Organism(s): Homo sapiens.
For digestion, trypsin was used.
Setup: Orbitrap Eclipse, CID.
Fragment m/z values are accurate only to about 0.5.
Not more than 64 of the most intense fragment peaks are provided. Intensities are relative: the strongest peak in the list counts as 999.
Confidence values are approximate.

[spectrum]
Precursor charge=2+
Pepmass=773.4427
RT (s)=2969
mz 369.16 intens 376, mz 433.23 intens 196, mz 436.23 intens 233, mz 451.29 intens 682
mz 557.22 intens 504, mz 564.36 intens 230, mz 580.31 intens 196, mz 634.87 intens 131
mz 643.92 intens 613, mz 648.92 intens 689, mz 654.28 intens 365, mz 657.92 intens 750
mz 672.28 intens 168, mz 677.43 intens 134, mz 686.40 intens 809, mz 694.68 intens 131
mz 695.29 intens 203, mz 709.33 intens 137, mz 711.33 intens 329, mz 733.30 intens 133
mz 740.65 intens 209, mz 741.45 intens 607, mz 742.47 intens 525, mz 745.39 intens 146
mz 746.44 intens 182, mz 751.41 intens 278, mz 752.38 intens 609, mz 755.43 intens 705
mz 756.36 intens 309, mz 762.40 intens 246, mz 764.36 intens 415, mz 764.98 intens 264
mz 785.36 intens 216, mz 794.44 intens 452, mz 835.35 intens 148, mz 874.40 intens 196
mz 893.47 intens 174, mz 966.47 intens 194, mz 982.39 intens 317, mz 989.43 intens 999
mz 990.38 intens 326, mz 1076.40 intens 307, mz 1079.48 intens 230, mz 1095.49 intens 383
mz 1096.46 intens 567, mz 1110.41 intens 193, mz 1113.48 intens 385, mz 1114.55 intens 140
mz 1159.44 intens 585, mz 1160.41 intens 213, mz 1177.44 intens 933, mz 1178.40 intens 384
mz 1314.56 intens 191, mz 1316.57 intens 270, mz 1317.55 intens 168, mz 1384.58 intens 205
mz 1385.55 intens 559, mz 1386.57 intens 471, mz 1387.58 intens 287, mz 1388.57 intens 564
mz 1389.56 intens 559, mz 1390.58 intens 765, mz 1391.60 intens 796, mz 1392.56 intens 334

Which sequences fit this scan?
[TMTpro]-QFGDTEIK[TMTpro]
ID confidence: fairly confident
Alternatives: n/a

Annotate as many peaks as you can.
b1	433.23
y1	451.29
y7(2+)	557.22
y2	564.36
b2	580.31
b4	752.38
prec-H2O(2+)	764.36
y4	794.44
b5-H2O	835.35
y6	966.47
b6	982.39
b7	1095.49
y7	1113.48
y7 iso1	1114.55